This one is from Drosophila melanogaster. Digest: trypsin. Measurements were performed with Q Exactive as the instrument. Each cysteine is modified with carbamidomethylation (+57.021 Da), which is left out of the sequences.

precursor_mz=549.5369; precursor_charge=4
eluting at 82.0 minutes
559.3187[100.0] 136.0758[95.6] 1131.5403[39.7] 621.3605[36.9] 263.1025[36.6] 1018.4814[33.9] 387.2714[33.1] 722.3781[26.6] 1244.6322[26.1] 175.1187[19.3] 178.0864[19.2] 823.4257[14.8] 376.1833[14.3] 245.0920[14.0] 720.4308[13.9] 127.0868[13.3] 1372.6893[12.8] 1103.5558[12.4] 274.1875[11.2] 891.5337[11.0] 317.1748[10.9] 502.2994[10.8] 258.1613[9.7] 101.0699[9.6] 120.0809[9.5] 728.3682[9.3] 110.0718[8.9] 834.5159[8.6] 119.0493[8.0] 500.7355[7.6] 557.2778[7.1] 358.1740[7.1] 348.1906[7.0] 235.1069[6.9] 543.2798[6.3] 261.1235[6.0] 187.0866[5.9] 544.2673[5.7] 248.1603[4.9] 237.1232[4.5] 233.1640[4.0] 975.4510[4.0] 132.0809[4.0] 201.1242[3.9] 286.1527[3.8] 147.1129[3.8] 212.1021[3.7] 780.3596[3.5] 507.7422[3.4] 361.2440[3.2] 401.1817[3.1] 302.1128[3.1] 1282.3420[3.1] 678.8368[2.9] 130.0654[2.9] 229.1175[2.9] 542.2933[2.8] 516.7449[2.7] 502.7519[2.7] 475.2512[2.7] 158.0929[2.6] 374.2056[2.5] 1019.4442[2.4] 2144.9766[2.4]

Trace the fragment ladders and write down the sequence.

At charge 4+, a precursor m/z of 549.5369 gives a neutral mass of 2194.118 Da.

Reading the y ions from the C-terminus, with water plus a proton (19.018) as the start:
y1 175.1187: +156.1009 = R
y2 274.1875: +99.0688 = V
y3 387.2714: +113.0839 = L/I
y4 502.2994: +115.0280 = D
y5 559.3187: +57.0193 = G
y6 722.3781: +163.0594 = Y
y7 823.4257: +101.0476 = T
Mass difference, last y ion to MH+: 1371.70 = a gap, left open

b series, reading in from the N-terminus, initial value a proton (1.007):
b2 286.1527: +285.1454 = possibly E + R, or V + W (order not shown)
b3 401.1817: +115.0290 = D
b? 780.3596: +379.1779 = a gap, left open
b? 1018.4814: +238.1218 = possibly H + T (order not shown)
b? 1244.6322: +226.1508 = a gap consistent with L/I + L/I
b? 1372.6893: +128.0571 = Q

What the steps support is [285.1454]D[379.1779][238.1218][226.1508]QTYGDLVR; they leave the rest open. Each L may be isoleucine.

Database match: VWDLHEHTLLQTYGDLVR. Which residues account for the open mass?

The gap of 285.1454 is VW, calculated 285.148.
The gap of 379.1779 is LHE, calculated 379.186.
The gap of 238.1218 is HT, calculated 238.107.
The gap of 226.1508 is LL, calculated 226.168.
Calculated mass 2194.117 Da; observed 2194.118 Da.

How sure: 0.99
Labelled peaks:
101.0699  Imm-Q
110.0718  Imm-H
136.0758  Imm-Y
158.0929  y1-17
175.1187  y1
201.1242  internal-DL-28
229.1175  internal-DL
258.1613  a2
274.1875  y2
286.1527  b2
302.1128  internal-WD
387.2714  y3
401.1817  b3
500.7355  b8-18^2+
502.2994  y4
542.2933  y5-17
557.2778  b9-18^2+
559.3187  y5
722.3781  y6
728.3682  b12-18^2+
780.3596  b6
823.4257  y7
1018.4814  b8
1103.5558  a9
1131.5403  b9
1244.6322  b10
1372.6893  b11